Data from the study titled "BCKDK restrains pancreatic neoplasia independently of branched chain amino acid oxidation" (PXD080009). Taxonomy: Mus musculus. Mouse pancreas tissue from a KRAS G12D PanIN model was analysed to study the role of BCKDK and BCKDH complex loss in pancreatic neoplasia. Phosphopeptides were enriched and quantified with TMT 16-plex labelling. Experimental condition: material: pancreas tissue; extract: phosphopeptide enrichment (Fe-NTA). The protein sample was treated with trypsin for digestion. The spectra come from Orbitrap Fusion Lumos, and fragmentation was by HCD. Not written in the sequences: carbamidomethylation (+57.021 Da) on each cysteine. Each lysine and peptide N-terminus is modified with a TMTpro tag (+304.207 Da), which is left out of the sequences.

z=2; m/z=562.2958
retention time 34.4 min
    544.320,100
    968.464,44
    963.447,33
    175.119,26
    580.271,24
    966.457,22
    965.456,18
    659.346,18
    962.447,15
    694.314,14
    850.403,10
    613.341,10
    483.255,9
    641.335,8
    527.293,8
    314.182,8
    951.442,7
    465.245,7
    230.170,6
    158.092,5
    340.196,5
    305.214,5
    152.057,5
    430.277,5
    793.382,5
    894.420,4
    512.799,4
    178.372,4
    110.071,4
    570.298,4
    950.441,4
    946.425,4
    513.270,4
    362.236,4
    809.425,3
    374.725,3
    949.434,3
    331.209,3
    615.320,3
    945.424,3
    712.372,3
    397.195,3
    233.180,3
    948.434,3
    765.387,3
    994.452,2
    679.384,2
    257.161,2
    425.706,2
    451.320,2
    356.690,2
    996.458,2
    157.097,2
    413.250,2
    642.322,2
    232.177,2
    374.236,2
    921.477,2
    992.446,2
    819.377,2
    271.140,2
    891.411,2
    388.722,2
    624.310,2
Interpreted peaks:
544.320	y5
175.119	y1
580.271	b2
659.346	y6
694.314	b3
850.403	b5
527.293	y5-NH3
314.182	y3-NH3
465.245	b1
158.092	y1-NH3
305.214	whole tag
430.277	y4
793.382	b4
331.209	y3
765.387	a4
257.161	y2-NH3
157.097	VG internal
413.250	y4-NH3
642.322	y6-NH3
271.140	NVG internal
Proposed sequence: CN[Deamidated]NVGVR, very high, 99%
Modifications: deamidation on N2 | Elemental formula: C39[13C]7H79N13[15N]2O15S | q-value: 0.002